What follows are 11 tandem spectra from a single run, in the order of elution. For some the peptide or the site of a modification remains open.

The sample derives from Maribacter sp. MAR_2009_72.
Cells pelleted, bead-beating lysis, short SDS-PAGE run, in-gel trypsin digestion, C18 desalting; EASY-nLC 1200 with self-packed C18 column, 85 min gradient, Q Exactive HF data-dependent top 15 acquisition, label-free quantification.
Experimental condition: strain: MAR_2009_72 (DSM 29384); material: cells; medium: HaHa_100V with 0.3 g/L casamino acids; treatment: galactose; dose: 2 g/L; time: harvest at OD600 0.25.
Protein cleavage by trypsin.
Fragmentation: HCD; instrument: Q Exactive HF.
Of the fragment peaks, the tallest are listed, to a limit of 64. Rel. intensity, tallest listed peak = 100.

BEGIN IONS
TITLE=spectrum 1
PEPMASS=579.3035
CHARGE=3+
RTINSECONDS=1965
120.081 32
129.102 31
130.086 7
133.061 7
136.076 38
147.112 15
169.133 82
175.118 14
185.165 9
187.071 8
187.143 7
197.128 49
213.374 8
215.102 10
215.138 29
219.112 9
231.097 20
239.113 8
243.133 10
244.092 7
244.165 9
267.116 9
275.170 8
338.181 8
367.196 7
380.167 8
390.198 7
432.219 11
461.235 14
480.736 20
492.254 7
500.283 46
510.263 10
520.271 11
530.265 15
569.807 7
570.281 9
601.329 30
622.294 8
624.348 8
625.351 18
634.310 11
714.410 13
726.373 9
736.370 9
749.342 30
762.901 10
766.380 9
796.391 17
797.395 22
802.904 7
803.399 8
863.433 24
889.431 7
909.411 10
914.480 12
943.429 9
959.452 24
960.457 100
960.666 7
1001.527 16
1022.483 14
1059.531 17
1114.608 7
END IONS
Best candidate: IEGGHQLSGE(me)ITPQGAK
Probability: 85%
Error: -0.8 ppm
Measured neutral mass: 1734.889 Da
What each peak is:
129.102: y1-H2O
130.086: y1-NH3
147.112: y1
215.138: a2
243.133: b2
244.092: int EGG
275.170: y3
380.167: int GGHQ
492.254: y10-H2O²⁺
500.283: y5
601.329: y6
622.294: b6
714.410: y7
802.904: y16-H2O²⁺
803.399: y16-NH3²⁺
914.480: y9
1001.527: y10
1022.483: b10
1114.608: y11

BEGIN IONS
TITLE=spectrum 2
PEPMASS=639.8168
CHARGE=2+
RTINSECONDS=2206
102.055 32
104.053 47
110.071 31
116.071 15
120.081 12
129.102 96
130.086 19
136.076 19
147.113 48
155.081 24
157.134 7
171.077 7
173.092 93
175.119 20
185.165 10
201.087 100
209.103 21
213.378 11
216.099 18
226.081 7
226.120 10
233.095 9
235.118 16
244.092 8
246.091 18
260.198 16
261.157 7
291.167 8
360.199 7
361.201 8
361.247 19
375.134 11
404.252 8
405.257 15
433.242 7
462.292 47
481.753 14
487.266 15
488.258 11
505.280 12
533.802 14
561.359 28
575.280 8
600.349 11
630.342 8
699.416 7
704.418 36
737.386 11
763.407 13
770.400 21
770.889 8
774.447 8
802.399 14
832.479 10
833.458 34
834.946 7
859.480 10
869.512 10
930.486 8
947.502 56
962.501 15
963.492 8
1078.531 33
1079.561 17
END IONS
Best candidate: AEMNEE(me)VTTIK
Probability: 85%
Error: +1.4 ppm
Measured neutral mass: 1277.619 Da
What each peak is:
102.055: E immonium
104.053: M immonium
129.102: y1-H2O
130.086: y1-NH3
147.113: y1
173.092: a2
201.087: b2
216.099: int NE-CO
226.081: int NE-H2O
244.092: int NE
246.091: int MN
260.198: y2
361.247: y3
375.134: int EMN
462.292: y4
561.359: y5
704.418: y6
833.458: y7
947.502: y8

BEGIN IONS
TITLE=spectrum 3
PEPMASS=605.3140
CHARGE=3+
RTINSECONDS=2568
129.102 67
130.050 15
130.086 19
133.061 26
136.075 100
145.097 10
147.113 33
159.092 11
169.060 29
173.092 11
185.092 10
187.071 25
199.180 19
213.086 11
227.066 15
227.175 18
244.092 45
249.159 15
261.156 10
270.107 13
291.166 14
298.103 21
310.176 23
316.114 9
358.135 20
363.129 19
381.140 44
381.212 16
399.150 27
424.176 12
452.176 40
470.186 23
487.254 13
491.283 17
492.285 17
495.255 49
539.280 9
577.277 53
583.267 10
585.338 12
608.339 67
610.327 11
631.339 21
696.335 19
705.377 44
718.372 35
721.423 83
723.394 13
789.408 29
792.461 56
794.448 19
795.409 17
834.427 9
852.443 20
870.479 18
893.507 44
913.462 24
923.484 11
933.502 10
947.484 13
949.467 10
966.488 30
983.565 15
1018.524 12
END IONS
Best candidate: KAYFEGVATNFHTLSK with an M+1 precursor
Probability: 65%
Measured neutral mass: 1812.920 Da (M+1 peak)
What each peak is:
129.102: y1-H2O
130.086: y1-NH3
136.075: Y immonium
147.113: y1
585.338: y5
696.335: b6
795.409: b7
947.484: y8
949.467: b9-H2O
1018.524: y9

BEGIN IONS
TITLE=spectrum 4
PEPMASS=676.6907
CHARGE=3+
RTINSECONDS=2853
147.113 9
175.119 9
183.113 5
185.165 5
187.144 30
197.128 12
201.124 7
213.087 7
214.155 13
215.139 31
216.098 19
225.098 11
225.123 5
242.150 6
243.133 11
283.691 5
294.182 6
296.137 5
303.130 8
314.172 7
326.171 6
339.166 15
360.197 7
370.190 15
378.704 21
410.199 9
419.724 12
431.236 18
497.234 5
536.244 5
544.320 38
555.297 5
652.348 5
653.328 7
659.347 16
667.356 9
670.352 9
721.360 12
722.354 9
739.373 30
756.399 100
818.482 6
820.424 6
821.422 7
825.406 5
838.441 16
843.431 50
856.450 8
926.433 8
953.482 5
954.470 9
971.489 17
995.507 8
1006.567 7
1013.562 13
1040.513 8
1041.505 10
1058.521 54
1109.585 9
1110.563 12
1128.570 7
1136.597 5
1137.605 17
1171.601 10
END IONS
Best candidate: QINASGVSVISQSPDIANAR with an M+1 precursor
Probability: 99%
Measured neutral mass: 2027.050 Da (M+1 peak)
What each peak is:
175.119: y1
183.113: int IS-H2O
201.124: int IS
213.087: int PD
214.155: a2
216.098: int SQ
225.123: b2-NH3
242.150: b2
303.130: int SQS
326.171: int PDI
339.166: b3-NH3
360.197: y3
370.190: y7-NH3²⁺
378.704: y7²⁺
410.199: b4-NH3
431.236: y4
497.234: b5-NH3
544.320: y5
653.328: b7-NH3
659.347: y6
670.352: b7
739.373: b8-H2O
756.399: y7
838.441: b9-H2O
843.431: y8
856.450: b9
953.482: y9-H2O
954.470: y9-NH3
971.489: y9
1040.513: y10-H2O
1058.521: y10
1171.601: y11

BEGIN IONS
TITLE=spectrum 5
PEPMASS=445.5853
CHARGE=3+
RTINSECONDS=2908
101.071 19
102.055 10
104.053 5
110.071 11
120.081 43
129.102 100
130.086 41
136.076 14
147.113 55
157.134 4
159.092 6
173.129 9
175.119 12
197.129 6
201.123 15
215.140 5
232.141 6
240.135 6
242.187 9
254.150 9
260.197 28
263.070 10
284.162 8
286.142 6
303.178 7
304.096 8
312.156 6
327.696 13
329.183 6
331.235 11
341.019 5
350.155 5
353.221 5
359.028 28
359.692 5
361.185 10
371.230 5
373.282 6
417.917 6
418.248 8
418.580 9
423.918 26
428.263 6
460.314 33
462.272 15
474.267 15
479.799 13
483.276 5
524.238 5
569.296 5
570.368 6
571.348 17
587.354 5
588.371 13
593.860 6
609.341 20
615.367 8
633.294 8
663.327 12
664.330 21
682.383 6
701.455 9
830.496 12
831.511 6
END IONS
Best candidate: M(ox)DIKEIQSLIK with an M+1 precursor
Probability: 99%
Measured neutral mass: 1333.734 Da (M+1 peak)
What each peak is:
101.071: Q immonium
102.055: E immonium
104.053: M immonium
129.102: y1-H2O
130.086: y1-NH3
147.113: y1
242.187: y2-H2O
260.197: y2
263.070: b2
312.156: b3-CH4SO
329.183: int IQS
353.221: int IKE-H2O
371.230: int IKE
373.282: y3
423.918: precursor-CH4SO³⁺
460.314: y4
479.799: y8²⁺
569.296: b5-CH4SO
570.368: y5-H2O
571.348: y5-NH3
588.371: y5
593.860: y10²⁺
633.294: b5
701.455: y6
830.496: y7

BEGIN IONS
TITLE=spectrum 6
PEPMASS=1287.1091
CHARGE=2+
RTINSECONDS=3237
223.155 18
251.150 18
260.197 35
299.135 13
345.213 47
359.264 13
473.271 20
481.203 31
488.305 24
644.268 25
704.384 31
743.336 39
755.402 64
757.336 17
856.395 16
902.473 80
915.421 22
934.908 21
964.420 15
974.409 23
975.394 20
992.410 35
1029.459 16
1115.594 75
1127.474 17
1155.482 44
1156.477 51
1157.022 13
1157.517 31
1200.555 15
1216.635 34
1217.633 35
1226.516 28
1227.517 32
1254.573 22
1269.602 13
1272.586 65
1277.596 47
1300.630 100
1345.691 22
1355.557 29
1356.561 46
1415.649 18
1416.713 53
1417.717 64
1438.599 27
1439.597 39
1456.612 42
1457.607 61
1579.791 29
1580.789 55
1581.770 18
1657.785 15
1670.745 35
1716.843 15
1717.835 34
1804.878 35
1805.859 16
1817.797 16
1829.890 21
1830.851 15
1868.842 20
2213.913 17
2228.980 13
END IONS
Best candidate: HIDDYVTANKDPWDFPNAGAPTK with an M+1 precursor
Probability: 99%
Measured neutral mass: 2572.204 Da (M+1 peak)
What each peak is:
223.155: a2
251.150: b2
345.213: y3
473.271: y5
481.203: b4
644.268: b5
743.336: b6
755.402: y8
902.473: y9
915.421: b8
1029.459: b9
1254.573: b11-H2O
1272.586: b11
1277.596: precursor-H2O²⁺
1300.630: y12
1415.649: y13
1657.785: y15
1670.745: b14
1817.797: b15
1829.890: y17

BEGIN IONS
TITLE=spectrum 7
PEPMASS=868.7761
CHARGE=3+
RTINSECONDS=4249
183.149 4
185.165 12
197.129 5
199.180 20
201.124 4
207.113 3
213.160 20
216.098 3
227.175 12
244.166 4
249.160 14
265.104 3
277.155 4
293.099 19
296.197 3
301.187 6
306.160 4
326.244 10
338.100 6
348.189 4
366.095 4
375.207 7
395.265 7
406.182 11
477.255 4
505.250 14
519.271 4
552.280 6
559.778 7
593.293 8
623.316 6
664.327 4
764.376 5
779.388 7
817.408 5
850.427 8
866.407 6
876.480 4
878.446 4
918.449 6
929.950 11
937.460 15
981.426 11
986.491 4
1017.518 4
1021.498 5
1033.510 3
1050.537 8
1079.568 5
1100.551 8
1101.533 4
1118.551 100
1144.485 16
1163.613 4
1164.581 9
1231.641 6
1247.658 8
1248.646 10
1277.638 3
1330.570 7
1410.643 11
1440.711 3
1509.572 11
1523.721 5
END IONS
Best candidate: YIGASVTDDN(deam)KYLIISASVSTSGNK
Probability: 80%
Not ruled out: YIGASVTDDNKYLIISASVSTSGNK with an M+1 precursor (prob. 5%)
Measured neutral mass: 2603.306 Da
What each peak is under the best match:
249.160: a2
277.155: b2
593.293: y6
779.388: y8
850.427: y9
937.460: y10
1033.510: y11-NH3
1050.537: y11
1100.551: b21²⁺
1163.613: y12
1164.581: y23²⁺

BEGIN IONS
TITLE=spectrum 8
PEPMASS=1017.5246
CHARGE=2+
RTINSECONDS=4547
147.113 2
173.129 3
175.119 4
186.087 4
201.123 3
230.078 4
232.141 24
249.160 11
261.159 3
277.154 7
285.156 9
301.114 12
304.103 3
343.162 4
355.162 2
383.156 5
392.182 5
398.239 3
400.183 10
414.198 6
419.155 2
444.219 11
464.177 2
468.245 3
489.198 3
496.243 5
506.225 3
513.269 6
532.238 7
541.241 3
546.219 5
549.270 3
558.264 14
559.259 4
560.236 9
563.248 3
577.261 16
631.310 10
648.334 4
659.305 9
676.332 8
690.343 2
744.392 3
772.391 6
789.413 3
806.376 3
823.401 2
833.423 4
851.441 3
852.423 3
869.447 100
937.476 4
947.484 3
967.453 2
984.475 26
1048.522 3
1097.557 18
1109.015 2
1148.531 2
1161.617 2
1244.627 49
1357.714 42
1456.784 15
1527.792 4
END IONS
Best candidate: YLDNAVIFIDPTINPDGR with an M+1 precursor
Probability: 99%
Measured neutral mass: 2033.035 Da (M+1 peak)
What each peak is:
175.119: y1
186.087: int NA
230.078: int DN
232.141: y2
249.160: a2
261.159: int IF
277.154: b2
285.156: int NAV
301.114: int DNA
343.162: int LDN
392.182: b3
398.239: int NAVI
400.183: int DNAV
414.198: int LDNA
444.219: y4
489.198: b4-NH3
506.225: b4
541.241: y5-NH3
549.270: a5
558.264: y5
560.236: b5-NH3
577.261: b5
648.334: a6
659.305: b6-NH3
676.332: b6
772.391: y7
789.413: b7
851.441: y8-H2O
852.423: y8-NH3
869.447: y8
967.453: y9-NH3
984.475: y9
1097.557: y10
1244.627: y11
1357.714: y12
1456.784: y13

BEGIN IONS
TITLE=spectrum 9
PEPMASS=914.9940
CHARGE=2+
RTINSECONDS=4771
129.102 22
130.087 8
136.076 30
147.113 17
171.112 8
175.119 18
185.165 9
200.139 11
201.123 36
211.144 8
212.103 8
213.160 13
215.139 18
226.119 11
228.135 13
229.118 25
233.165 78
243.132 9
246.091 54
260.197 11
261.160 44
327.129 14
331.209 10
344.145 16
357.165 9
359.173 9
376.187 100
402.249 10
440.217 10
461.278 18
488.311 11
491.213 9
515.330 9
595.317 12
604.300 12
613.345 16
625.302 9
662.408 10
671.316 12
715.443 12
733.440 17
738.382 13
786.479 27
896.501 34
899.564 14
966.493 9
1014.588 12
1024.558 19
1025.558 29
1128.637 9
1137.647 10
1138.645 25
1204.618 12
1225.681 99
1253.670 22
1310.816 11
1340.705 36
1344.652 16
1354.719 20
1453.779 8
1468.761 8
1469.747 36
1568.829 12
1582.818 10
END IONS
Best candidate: FLDIDPNN(deam)IANIEVLK
Probability: 95%
Error: +6.3 ppm
Measured neutral mass: 1827.973 Da
What each peak is:
129.102: y1-H2O
130.087: y1-NH3
147.113: y1
185.165: int VL-CO
200.139: int NI-CO
201.123: int LD-CO
212.103: int PN
213.160: int VL
215.139: int IE-CO
228.135: int NI
229.118: int LD
233.165: a2
243.132: int IE
260.197: y2
261.160: b2
327.129: int DPN
344.145: int DID
376.187: b3
440.217: int IDPN
488.311: y4
604.300: b5
613.345: y11²⁺
715.443: y6
786.479: y7
899.564: y8
1014.588: y9
1128.637: y10
1225.681: y11
1340.705: y12
1453.779: y13
1568.829: y14

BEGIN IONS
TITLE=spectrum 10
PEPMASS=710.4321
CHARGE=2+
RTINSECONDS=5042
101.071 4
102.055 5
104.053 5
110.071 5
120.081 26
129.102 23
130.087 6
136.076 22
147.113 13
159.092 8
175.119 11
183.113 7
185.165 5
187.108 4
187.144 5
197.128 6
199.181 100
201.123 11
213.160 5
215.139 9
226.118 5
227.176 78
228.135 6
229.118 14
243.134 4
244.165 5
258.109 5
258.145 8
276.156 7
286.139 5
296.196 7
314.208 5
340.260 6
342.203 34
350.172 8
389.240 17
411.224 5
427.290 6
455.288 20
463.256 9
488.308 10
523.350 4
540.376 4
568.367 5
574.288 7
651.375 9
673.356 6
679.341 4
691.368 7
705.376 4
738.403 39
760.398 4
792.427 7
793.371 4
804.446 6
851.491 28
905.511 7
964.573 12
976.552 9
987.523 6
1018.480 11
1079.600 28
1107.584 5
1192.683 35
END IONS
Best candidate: LLLDLISYVLEK with an M+1 precursor
Probability: 99%
Measured neutral mass: 1418.850 Da (M+1 peak)
What each peak is:
102.055: E immonium
129.102: y1-H2O
130.087: y1-NH3
136.076: Y immonium
147.113: y1
183.113: int IS-H2O
185.165: int VL-CO
199.181: a2
201.123: int IS
213.160: int VL
215.139: int LE-CO
227.176: b2
229.118: int LD
243.134: int LE
258.145: y2-H2O
276.156: y2
296.196: int LIS-H2O
314.208: int LIS
340.260: b3
342.203: int LLD
350.172: int SYV
389.240: y3
427.290: a4
455.288: b4
463.256: int ISYV
488.308: y4
540.376: a5
568.367: b5
651.375: y5
738.403: y6
851.491: y7
964.573: y8
1079.600: y9
1192.683: y10

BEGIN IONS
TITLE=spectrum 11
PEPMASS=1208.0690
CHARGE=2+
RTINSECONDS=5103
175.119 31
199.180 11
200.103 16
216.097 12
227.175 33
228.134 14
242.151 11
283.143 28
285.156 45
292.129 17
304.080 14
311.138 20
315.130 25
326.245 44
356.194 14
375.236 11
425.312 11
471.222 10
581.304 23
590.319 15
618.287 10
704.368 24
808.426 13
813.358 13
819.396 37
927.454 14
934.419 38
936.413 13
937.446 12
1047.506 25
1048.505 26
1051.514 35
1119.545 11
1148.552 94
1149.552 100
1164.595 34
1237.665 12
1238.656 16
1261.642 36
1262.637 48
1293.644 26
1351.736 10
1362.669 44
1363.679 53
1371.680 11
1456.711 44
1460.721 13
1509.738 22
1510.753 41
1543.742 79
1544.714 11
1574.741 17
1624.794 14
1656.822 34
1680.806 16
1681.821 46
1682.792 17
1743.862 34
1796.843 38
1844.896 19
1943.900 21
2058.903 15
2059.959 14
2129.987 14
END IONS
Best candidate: GVQADFDGN(deam)FTITLDDNNTSLR with an M+1 precursor
Probability: 90%
Measured neutral mass: 2414.123 Da (M+1 peak)
What each peak is:
175.119: y1
285.156: b3
315.130: int QAD
356.194: b4
375.236: y3
471.222: b5
590.319: y5
618.287: b6
704.368: y6
819.396: y7
934.419: y8
1047.506: y9
1048.505: y9 13C
1148.552: y10
1149.552: y10 13C
1261.642: y11
1262.637: y11 13C
1362.669: y12
1363.679: y12 13C
1509.738: y13
1510.753: y13 13C
1624.794: y14
1681.821: y15
1796.843: y16
1943.900: y17
2058.903: y18
2129.987: y19